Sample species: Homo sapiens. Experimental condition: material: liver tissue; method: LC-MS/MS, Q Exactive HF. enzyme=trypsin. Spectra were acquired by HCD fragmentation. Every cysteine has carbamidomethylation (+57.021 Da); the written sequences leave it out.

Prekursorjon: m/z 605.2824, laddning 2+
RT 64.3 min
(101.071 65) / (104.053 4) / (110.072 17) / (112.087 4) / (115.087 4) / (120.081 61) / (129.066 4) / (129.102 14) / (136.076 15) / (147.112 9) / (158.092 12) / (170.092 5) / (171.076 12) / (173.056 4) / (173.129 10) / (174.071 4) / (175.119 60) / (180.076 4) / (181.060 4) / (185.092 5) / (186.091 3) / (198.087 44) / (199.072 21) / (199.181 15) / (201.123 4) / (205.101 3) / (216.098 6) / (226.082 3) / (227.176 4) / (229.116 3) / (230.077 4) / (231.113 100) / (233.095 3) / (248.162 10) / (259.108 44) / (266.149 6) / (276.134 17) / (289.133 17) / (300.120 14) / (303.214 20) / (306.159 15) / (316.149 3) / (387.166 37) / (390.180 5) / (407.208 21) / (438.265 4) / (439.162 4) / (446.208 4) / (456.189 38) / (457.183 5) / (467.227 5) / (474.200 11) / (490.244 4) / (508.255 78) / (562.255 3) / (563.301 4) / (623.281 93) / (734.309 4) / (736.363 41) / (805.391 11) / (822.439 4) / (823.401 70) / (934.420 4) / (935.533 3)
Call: (pyro)-QFQSLDTTMR
Confidence: 99%
Monoisotopic mass: 1208.5496 Da
Mass error: +0.6 ppm
Bond coverage: 8 of 9
Source protein: Formimidoyltransferase-cyclodeaminase (FTCD, O95954)
Residues: 383-392
Taxon: Homo sapiens
Labelled peaks:
101.071	imm Q
104.053	imm M
112.087	imm R-NH3
120.081	imm F
158.092	y1-NH3
173.129	int(SL-CO)
175.119	y1
198.087	int(QS-H2O)
201.123	int(SL)
205.101	int(TM-CO)
216.098	int(QS)
231.113	a2
233.095	int(TM)
259.108	b2
276.134	int(FQ)
289.133	y2-NH3
306.159	y2
316.149	int(SLD)
387.166	b3
390.180	y3-NH3
407.208	y3
456.189	b4-H2O
467.227	y8-H2O²⁺
474.200	b4
490.244	y4-H2O
508.255	y4
623.281	y5
736.363	y6
805.391	y7-H2O
823.401	y7
934.420	y8-NH3